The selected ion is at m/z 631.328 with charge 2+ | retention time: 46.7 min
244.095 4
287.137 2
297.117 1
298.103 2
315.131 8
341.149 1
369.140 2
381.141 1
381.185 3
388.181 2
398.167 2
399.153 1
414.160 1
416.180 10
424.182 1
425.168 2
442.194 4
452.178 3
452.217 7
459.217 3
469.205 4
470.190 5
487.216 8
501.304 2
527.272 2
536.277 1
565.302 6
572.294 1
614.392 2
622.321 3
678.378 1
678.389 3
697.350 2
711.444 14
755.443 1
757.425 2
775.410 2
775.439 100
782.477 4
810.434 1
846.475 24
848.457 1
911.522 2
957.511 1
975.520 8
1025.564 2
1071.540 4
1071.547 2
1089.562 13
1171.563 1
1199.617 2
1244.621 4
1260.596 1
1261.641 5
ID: TANEAPLLAM(+15.99)SK, 0.99
Backbone bonds with an ion: 8 of 11
Source protein: Uncharacterized protein (A0A6M4B9T0)
Location: 293-304
Precursor neutral mass: 1260.641 Da
What each peak is: 775.439 (y7), 846.475 (y8), 711.444 (y7-CH4SO), 1089.562 (y10), 416.180 (b4), 487.216 (b5), 975.520 (y9), 315.131 (internal ANE), 452.217 (y4), 565.302 (y5), 1261.641 (parent), 470.190 (b5-NH3), 244.095 (internal NE), 469.205 (b5-H2O), 782.477 (y8-CH4SO), 622.321 (parent-H2O++), 678.389 (y6), 459.217 (a5), 381.185 (y3), 1025.564 (y10-CH4SO), 287.137 (b3), 757.425 (y7-H2O), 398.167 (b4-H2O), 911.522 (y9-CH4SO), 388.181 (a4), 614.392 (y6-CH4SO), 697.350 (b7), 501.304 (y5-CH4SO), 1071.547 (y10-H2O), 399.153 (b4-NH3), 810.434 (b8), 297.117 (internal ANE-H2O), 572.294 (y11-NH3++), 536.277 (y10-H2O++), 957.511 (y9-H2O)

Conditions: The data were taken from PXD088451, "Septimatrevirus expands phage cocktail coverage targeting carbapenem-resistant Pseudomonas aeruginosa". Proteolytic enzyme: trypsin. Acquisition instrument: timsTOF HT.